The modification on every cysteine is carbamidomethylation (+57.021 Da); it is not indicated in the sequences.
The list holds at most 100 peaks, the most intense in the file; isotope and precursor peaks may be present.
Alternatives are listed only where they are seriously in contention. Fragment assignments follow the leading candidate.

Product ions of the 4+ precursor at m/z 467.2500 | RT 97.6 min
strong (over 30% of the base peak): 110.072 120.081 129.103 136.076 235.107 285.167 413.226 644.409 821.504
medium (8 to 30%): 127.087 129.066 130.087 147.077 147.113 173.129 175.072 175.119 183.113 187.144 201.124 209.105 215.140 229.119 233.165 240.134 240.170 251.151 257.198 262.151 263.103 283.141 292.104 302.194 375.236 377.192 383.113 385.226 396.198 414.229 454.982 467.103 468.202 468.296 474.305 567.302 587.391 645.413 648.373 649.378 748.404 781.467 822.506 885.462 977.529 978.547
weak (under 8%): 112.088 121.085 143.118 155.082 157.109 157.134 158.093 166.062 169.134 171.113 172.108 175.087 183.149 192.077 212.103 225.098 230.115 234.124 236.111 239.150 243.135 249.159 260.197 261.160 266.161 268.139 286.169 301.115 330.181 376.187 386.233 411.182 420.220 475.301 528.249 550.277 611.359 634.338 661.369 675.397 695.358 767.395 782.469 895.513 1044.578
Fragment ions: 175.119 y1 | 262.151 y2 | 375.236 y3 | 474.305 y4 | 587.391 y5 | 644.409 y6 | 781.467 y7 | 261.160 y7³⁺ | 895.513 y8 | 285.167 b2 | 413.226 b3 | 567.302 b5 | 695.358 b6 | 157.109 y1-H2O | 158.093 y1-NH3 | 268.139 b2-NH3 | 396.198 b3-NH3 | 550.277 b5-NH3 | 283.141 internal QPG | 110.072 imm(H) | 112.088 imm(R-NH3) | 120.081 imm(F) | 121.085 imm(F) 13C | 286.169 b2 13C | 414.229 b3 13C | 645.413 y6 13C | 782.469 y7 13C
Best match: RQQPGQEFNHGLVLSR
Certainty: 0.99
Modifications: none
Calculated monoisotopic mass: 1864.9656 Da
Matched intensity: 37%
Bond coverage: 12 of 15
Source protein: Neuralized-like protein 4 (NEURL4, Q96JN8)
Measured neutral mass: 1864.971 Da
Residues whose order the peaks leave open: R1-Q2, P4-G5, E7-F8

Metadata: Sample from Homo sapiens. The sample: strain: HEK293T; material: cells; method: Q Exactive, data-dependent MS/MS. Proteins were cut into peptides with trypsin. Acquired with HCD fragmentation.